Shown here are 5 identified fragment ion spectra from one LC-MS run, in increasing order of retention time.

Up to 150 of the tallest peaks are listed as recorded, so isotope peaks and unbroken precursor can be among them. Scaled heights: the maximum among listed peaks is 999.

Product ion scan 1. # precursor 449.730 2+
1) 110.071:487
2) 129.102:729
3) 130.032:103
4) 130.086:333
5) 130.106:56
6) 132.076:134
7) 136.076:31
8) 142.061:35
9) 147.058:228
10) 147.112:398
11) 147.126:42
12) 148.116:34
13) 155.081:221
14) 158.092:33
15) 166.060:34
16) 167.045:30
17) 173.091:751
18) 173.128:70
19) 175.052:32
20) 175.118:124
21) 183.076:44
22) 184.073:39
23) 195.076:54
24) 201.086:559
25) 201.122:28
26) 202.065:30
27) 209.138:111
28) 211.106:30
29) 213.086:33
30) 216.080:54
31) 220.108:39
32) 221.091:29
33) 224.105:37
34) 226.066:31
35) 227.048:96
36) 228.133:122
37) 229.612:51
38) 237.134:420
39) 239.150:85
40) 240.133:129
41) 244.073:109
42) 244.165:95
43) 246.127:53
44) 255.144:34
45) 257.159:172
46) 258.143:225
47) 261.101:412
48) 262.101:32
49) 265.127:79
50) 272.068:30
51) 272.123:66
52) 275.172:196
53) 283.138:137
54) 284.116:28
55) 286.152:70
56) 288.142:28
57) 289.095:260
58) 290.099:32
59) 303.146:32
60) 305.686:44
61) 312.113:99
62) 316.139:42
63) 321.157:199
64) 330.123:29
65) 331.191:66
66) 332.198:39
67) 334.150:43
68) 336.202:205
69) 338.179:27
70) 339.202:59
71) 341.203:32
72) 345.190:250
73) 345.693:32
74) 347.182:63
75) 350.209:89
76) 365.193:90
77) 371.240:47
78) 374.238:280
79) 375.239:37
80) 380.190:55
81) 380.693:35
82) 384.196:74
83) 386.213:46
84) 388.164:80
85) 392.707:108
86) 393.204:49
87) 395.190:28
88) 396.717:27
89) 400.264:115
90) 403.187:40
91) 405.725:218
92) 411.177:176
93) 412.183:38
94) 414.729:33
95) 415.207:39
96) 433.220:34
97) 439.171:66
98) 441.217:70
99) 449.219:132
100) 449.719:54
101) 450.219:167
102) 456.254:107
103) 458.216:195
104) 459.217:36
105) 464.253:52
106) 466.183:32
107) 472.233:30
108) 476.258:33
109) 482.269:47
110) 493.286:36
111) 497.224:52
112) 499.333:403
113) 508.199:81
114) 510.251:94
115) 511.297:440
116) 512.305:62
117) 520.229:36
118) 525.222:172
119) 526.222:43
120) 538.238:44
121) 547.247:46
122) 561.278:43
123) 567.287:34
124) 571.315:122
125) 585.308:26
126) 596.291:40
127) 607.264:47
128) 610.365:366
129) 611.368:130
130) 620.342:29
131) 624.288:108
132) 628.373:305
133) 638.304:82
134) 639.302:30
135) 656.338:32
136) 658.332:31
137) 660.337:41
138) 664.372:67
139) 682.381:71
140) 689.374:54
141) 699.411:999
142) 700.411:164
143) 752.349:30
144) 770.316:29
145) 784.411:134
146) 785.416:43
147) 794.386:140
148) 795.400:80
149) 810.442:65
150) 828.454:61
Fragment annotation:
imm(H)	110.071
y1-H2O	129.102
y1-NH3	130.086
y1-H2O isotope	130.106
y1	147.112
y1 isotope	148.116
y2-H2O	257.159
y2-NH3	258.143
a2	261.101
a2 isotope	262.101
b2-NH3	272.068
y2	275.172
b2	289.095
b2 isotope	290.099
y5^2	305.686
internal VHV	336.202
internal HVQ	365.193
y3	374.238
y3 isotope	375.239
y6-NH3^2	384.196
b3	388.164
y6^2	392.707
internal C[+71.0371]VH	411.177
internal C[+71.0371]VH isotope	412.183
parent-NH3^2	441.217
y4-H2O	493.286
a4	497.224
b4-NH3	508.199
internal C[+71.0371]VHV	510.251
y4	511.297
y4 isotope	512.305
b4	525.222
b4 isotope	526.222
a5	596.291
b5-NH3	607.264
y5	610.365
y5 isotope	611.368
b5	624.288
b6	752.349
y6	784.411
y6 isotope	785.416
Candidate: NC[+71.0371]VHVQK (0.90)
Precursor neutral mass: 897.445 Da
Likely interfering peptide: AEAEVRPK [z=2] - b2 201.086, y2 244.165, b3 272.123, y3 400.264, y4 499.333, y5 628.373, b6 656.338, y6 699.411, y7 828.454

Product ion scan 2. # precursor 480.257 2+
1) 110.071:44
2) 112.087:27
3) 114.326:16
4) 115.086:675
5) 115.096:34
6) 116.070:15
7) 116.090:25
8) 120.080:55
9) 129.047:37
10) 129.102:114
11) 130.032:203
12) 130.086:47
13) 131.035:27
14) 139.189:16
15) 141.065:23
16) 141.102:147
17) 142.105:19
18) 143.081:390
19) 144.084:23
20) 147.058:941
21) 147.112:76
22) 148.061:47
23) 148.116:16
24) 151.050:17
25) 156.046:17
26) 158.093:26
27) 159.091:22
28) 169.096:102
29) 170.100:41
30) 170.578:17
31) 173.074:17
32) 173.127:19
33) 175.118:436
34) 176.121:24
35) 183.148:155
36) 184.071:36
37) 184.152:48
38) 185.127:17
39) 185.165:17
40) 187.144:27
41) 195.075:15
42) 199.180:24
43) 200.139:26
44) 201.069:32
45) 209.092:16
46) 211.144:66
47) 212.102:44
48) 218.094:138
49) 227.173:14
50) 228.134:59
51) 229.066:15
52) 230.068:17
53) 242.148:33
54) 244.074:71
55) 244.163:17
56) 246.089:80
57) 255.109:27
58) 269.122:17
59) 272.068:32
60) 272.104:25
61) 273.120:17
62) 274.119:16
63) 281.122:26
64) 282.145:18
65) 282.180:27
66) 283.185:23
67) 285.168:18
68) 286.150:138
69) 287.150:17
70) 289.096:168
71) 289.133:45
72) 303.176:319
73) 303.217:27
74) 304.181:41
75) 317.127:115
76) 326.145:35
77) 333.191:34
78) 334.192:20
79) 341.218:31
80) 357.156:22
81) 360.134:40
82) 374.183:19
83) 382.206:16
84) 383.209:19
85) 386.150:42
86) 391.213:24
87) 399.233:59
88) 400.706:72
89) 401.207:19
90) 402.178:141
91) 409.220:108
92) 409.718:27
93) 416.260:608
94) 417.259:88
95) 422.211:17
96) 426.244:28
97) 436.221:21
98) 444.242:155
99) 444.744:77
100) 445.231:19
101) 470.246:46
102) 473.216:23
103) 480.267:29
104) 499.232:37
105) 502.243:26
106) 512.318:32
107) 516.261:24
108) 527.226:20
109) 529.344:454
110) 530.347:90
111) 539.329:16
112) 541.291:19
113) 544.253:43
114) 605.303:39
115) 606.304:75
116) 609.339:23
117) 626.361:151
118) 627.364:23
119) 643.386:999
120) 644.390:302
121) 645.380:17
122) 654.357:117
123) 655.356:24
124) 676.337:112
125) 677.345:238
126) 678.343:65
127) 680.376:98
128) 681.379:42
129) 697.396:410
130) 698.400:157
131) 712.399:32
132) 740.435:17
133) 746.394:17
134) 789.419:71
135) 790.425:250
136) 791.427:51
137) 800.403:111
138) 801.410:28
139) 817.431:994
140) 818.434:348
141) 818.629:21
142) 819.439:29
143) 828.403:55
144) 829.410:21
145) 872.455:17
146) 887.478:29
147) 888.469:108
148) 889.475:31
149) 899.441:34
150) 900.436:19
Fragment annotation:
imm(R-NH3)	112.087
a2	115.086
a2 isotope	116.090
b2	143.081
b2 isotope	144.084
y1-NH3	158.093
y1	175.118
y1 isotope	176.121
internal LL-CO	199.180
internal NL-CO	200.139
internal AC[+71.0371]-CO	218.094
internal LL	227.173
internal NL	228.134
internal LQ	242.148
internal AC[+71.0371]	246.089
y2-H2O	285.168
y2-NH3	286.150
y2-NH3 isotope	287.150
internal C[+71.0371]N	289.096
a3	289.133
y2	303.176
y2 isotope	304.181
b3	317.127
internal NLL	341.218
internal AC[+71.0371]N	360.134
y3-NH3	399.233
y6-NH3^2	400.706
y6-NH3^2 isotope	401.207
internal C[+71.0371]NL	402.178
y6^2	409.220
y6^2 isotope	409.718
y3	416.260
y7-NH3^2	436.221
internal AC[+71.0371]NL	473.216
y4-NH3	512.318
a5	516.261
b5-NH3	527.226
y4	529.344
y4 isotope	530.347
b5	544.253
y5-NH3	626.361
y5-NH3 isotope	627.364
y5	643.386
y5 isotope	644.390
y6-NH3	800.403
y6-NH3 isotope	801.410
y6	817.431
y6 isotope	818.434
y6 2nd isotope	819.439
y7	888.469
y7 isotope	889.475
Candidate: AAC[+71.0371]NLLQR (0.90)
Precursor neutral mass: 958.499 Da

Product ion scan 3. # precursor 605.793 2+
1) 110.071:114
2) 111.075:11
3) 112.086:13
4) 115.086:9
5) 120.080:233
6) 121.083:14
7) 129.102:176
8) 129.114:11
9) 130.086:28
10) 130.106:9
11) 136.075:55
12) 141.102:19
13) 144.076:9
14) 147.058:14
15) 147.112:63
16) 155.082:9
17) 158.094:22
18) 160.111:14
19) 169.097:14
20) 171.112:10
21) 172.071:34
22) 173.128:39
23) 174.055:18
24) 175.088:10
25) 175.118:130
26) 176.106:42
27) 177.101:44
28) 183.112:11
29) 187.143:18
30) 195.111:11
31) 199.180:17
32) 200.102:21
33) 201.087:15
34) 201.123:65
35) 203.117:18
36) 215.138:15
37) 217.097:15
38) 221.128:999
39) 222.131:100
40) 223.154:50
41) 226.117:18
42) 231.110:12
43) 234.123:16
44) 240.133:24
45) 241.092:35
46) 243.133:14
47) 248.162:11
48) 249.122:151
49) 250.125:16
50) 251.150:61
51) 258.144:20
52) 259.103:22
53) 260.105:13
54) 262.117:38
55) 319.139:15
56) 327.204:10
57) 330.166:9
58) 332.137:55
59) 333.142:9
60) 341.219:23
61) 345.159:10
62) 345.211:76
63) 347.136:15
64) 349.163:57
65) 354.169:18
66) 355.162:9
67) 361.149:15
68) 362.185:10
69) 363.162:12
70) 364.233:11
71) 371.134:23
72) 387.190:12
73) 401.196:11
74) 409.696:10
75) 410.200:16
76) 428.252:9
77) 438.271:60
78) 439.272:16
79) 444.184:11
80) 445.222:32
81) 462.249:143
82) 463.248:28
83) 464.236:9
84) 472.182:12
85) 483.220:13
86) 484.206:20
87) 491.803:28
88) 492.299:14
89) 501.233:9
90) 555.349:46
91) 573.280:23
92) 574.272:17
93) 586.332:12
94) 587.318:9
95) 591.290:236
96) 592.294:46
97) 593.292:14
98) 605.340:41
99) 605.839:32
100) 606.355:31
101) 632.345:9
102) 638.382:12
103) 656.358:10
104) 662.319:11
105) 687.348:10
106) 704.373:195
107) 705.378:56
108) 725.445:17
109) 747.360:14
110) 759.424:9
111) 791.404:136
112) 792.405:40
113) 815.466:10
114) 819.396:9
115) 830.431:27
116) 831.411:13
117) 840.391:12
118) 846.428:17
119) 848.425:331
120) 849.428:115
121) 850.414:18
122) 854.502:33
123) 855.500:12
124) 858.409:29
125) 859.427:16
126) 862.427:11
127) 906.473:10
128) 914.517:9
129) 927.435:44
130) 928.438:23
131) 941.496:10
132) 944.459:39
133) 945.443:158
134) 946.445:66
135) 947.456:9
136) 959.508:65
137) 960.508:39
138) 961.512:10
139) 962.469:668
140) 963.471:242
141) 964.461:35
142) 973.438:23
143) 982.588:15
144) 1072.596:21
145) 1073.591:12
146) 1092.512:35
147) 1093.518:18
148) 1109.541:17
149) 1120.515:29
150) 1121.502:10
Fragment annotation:
imm(R-NH3)	112.086
imm(F)	120.080
imm(F) isotope	121.083
imm(R)	129.114
internal NG-CO	144.076
y1-NH3	158.094
internal NG	172.071
internal SI-CO	173.128
y1	175.118
internal SI-H2O	183.112
internal SI	201.123
internal IE-CO	215.138
a2	221.128
a2 isotope	222.131
b2-H2O	231.110
internal FN-CO	234.123
internal GSI-H2O	240.133
internal NGS-H2O	241.092
internal IE	243.133
b2	249.122
b2 isotope	250.125
internal GSI	258.144
internal NGS	259.103
internal FN	262.117
internal FNG	319.139
internal SIE	330.166
y2-NH3	332.137
y2-NH3 isotope	333.142
y2	349.163
b3	363.162
y3-NH3	445.222
y3	462.249
y3 isotope	463.248
y4-H2O	573.280
y4	591.290
y4 isotope	592.294
y4 2nd isotope	593.292
y5-NH3	687.348
y5	704.373
y5 isotope	705.378
y6	791.404
y6 isotope	792.405
y7	848.425
y7 isotope	849.428
b8	862.427
y8-H2O	944.459
y8-NH3	945.443
y8-NH3 isotope	946.445
y8-NH3 2nd isotope	947.456
y8	962.469
y8 isotope	963.471
y9-NH3	1092.512
y9-NH3 isotope	1093.518
y9	1109.541
Candidate: TFNGSIELC[+71.0371]R (0.90)
Precursor neutral mass: 1209.571 Da

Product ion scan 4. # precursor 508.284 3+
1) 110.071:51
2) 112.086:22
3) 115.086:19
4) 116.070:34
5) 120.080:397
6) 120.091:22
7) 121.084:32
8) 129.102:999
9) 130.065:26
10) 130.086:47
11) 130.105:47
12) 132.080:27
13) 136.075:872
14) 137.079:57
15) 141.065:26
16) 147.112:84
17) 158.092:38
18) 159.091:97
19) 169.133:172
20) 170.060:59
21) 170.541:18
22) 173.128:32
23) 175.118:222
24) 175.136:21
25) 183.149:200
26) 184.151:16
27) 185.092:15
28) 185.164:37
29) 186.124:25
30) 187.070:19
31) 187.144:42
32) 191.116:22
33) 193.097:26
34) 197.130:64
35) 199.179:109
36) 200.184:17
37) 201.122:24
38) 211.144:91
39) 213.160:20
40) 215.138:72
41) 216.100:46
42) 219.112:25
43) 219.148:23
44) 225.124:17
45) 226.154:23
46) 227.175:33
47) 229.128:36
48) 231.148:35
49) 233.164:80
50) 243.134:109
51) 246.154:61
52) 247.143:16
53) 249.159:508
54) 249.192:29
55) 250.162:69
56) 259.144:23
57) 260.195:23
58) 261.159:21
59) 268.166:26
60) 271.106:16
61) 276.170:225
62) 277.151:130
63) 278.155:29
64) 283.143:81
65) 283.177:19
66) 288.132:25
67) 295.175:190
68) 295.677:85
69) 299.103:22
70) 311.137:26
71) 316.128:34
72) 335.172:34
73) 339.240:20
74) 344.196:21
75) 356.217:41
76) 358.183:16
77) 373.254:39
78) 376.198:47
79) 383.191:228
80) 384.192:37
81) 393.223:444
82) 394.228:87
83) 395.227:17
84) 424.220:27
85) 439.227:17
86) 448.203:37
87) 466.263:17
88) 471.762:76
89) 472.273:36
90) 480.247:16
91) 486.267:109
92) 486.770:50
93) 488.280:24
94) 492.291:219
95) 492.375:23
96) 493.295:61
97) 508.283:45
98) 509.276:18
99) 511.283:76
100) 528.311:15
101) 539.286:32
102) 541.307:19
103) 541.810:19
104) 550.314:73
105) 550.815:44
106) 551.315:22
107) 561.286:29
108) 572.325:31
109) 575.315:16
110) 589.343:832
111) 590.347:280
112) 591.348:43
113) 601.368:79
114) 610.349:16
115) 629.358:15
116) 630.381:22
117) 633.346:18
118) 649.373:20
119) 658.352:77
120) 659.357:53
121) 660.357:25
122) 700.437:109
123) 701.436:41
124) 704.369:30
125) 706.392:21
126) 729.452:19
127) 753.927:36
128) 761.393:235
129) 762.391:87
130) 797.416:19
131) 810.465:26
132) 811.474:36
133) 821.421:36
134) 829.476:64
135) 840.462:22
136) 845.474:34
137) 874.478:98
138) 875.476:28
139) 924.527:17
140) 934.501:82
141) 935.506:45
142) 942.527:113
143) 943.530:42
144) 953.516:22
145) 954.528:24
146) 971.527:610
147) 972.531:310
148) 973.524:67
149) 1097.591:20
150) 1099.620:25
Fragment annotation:
imm(R-NH3)	112.086
imm(F)	120.080
imm(F) isotope	121.084
imm(Y)	136.075
imm(Y) isotope	137.079
y1-NH3	158.092
internal PV-CO	169.133
y1	175.118
internal PI-CO	183.149
internal PI-CO isotope	184.151
internal FA-CO	191.116
internal PV	197.130
internal PI	211.144
internal FA	219.112
internal VF-CO	219.148
internal KP	226.154
y2-NH3	229.128
y2	246.154
internal VF	247.143
a2	249.159
a2 isotope	250.162
b2-H2O	259.144
internal PIG	268.166
internal FK	276.170
b2	277.151
b2 isotope	278.155
internal YF-CO	283.143
y5^2	295.175
y5^2 isotope	295.677
internal YF	311.137
internal KPI	339.240
internal PVF	344.196
y3-NH3	376.198
internal PIGD	383.191
internal PIGD isotope	384.192
y3	393.223
y3 isotope	394.228
y3 2nd isotope	395.227
b3	424.220
internal PIGDP	480.247
y9^2	486.267
y9^2 isotope	486.770
y4	492.291
y4 isotope	493.295
parent^3	508.283
y10-H2O^2	541.307
y10-H2O^2 isotope	541.810
y10^2	550.314
y10^2 isotope	550.815
y10^2 2nd isotope	551.315
y5	589.343
y5 isotope	590.347
y5 2nd isotope	591.348
b5	649.373
y6	704.369
y7	761.393
y7 isotope	762.391
y8	874.478
y8 isotope	875.476
b8	934.501
b8 isotope	935.506
y9-H2O	953.516
y9	971.527
y9 isotope	972.531
y10	1099.620
Candidate: LYFKPIGDPVFAR (0.99)
PTMs: none
Share of listed intensity explained: 66%
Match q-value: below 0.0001
Precursor neutral mass: 1521.830 Da
Order not fixed by the main ion series: L1-Y2

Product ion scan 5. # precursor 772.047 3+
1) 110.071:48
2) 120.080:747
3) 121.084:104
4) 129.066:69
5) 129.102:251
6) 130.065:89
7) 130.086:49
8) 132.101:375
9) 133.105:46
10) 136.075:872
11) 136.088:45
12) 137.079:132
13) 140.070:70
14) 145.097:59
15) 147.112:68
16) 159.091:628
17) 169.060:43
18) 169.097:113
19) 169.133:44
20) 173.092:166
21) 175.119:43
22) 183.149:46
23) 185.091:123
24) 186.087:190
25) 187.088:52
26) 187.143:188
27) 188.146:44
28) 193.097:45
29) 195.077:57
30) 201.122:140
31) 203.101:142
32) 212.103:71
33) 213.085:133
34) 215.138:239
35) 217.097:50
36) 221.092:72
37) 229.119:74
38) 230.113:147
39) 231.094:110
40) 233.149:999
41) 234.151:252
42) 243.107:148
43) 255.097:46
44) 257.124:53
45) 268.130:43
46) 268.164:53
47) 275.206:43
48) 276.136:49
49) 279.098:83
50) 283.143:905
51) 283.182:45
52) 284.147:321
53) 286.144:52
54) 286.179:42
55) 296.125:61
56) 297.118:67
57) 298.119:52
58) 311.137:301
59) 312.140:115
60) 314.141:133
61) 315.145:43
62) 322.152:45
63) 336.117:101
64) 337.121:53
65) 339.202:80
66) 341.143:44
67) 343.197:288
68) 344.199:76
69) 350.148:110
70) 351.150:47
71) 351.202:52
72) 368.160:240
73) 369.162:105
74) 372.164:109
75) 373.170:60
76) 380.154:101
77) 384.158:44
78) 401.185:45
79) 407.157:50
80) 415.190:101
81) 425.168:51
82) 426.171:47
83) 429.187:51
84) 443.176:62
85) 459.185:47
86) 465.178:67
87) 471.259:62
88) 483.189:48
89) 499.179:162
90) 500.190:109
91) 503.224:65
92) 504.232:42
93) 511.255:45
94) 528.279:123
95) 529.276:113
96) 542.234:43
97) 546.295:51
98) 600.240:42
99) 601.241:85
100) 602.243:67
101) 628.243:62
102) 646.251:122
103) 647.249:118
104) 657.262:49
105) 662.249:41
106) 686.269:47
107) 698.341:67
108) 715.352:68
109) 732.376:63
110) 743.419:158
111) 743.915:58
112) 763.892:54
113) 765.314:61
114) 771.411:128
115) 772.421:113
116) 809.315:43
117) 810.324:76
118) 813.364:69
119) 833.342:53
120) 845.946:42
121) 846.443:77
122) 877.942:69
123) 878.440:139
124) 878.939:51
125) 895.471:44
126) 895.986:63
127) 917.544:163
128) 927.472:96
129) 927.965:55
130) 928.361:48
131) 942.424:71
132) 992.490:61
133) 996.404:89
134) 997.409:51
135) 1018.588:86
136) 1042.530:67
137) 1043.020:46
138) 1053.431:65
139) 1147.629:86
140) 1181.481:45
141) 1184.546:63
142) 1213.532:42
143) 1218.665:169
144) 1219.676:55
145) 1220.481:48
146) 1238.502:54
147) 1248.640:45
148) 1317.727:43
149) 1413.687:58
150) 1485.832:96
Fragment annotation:
imm(F)	120.080
imm(F) isotope	121.084
y1-H2O	129.102
y1-NH3	130.086
y1	147.112
a2	203.101
b2-H2O	213.085
b2	231.094
y2	275.206
b4-H2O	443.176
b5-H2O	542.234
b6-H2O	657.262
y5	698.341
y12^2	763.892
y6	813.364
y14-CH4SO^2	845.946
y14-CH4SO^2 isotope	846.443
y14^2	877.942
y14^2 isotope	878.440
y14^2 2nd isotope	878.939
y15^2	927.472
y7	942.424
y17^2	1042.530
y9	1184.546
y10-CH4SO	1248.640
y11	1413.687
Candidate: ETTEVDLLTKELEDFEM[Oxidation]KK (0.90)
PTMs: oxidation on M17
Share of listed intensity explained: 17%
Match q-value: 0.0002
Precursor neutral mass: 2313.119 Da
Order not fixed by the main ion series: E1-T2, T3-E4, D6-L7, T9-K10, E11-L12, F15-M17

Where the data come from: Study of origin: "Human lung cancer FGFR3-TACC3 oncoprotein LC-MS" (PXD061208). The sample comes from Homo sapiens. RIPA lysis, anti-FLAG M2 bead immunoprecipitation, FASP trypsin digestion; nanoLC (C18, 60 min gradient) on Orbitrap Exploris 480 with FAIMS (-40/-60 V), DDA HCD, label-free. Sample conditions: strain: A549; material: cell lysate immunoprecipitate; genotype: FGFR3 overexpression; extract: anti-FLAG immunoprecipitation. The proteins were cleaved with trypsin. MS2 spectra: HCD, acquired on Orbitrap Exploris 480.